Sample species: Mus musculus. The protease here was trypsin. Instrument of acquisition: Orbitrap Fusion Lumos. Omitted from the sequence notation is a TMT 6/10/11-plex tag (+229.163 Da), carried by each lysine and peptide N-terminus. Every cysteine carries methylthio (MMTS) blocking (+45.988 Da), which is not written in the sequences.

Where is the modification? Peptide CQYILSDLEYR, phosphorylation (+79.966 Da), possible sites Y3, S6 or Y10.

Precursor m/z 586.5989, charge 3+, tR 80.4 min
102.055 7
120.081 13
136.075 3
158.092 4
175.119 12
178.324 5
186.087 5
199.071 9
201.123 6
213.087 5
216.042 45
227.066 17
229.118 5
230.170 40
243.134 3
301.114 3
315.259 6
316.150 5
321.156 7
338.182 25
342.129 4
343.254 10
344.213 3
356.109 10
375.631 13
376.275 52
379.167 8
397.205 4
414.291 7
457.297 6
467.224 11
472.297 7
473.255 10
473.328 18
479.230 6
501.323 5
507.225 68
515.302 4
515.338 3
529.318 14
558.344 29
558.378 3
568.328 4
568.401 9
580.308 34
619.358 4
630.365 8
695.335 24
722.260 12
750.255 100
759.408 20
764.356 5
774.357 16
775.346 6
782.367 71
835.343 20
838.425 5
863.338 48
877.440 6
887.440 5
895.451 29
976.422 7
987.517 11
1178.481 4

The modification is located at Y3, i.e. CQY[+79.9663]ILSDLEYR. Compatible with b3 at 750.255, y6 at 782.367 and b4 at 863.338: Y3. Not compatible: S6. b3 at 750.255, y6 at 782.367 and b4 at 863.338 can be matched with the modification on Y3, but not with it on Y10.

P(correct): 99%
Fragment annotation:
175.12,y1 +R
338.18,y2 +Y
467.22,y3 +E
580.31,y4 +L
695.34,y5 +D
782.37,y6 +S
895.45,y7 +L
379.17,b1 +C
507.23,b2 +Q
750.26,b3 +Y[+79.9663]
863.34,b4 +I
976.42,b5 +L
1178.48,b7 +SD
158.09,y1-NH3
321.16,y2-NH3
764.36,y6-H2O
877.44,y7-H2O
479.23,a2
722.26,a3
835.34,a4
201.12,int(LS)
229.12,int(DL)
243.13,int(LE)
316.15,int(LSD)
102.06,imm E
136.08,imm Y
216.04,imm Y(ph)
230.17,tag ion